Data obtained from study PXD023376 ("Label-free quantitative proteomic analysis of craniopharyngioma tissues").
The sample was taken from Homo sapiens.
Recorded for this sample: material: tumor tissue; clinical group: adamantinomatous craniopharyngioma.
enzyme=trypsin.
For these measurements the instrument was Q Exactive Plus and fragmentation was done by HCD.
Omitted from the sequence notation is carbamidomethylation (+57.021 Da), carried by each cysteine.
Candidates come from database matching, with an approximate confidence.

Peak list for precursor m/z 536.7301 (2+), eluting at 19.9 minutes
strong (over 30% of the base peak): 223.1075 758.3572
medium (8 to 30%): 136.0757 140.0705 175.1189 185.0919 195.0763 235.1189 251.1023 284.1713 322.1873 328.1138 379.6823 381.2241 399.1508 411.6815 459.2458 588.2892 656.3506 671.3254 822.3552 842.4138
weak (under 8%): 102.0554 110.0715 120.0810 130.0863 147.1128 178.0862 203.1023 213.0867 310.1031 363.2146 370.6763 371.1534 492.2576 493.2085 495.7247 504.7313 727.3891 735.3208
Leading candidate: SYSM[+15.9949]EHFR
Assignment confidence: confident
PTMs: oxidation on M4
Error: +1.2 ppm
Matched intensity: 64%
Backbone bonds with an ion: 7 of 7
Source protein: Pro-opiomelanocortin (POMC, P01189)
Neutral mass: 1071.446 Da
Order not shown by the fragments: none
Interpreted peaks: [(223.1075, "a2"), (758.3572, "y6-CH4SO"), (822.3552, "y6"), (136.0757, "immonium Y"), (588.2892, "y4"), (251.1023, "b2"), (411.6815, "y6++"), (459.2458, "y3"), (379.6823, "y6-CH4SO++"), (175.1189, "y1"), (322.1873, "y2"), (671.3254, "y5-CH4SO"), (120.0810, "immonium F"), (504.7313, "parent-CH4SO++"), (735.3208, "y5"), (110.0715, "immonium H"), (102.0554, "immonium E"), (493.2085, "y7++")]
Likely co-fragmented peptide: ETDAFQPHK, charge 2, m/z 536.76; its peaks: y1 147.1128, y2 284.1713, y3 381.2241, y5 656.3506, y6 727.3891, y7 842.4138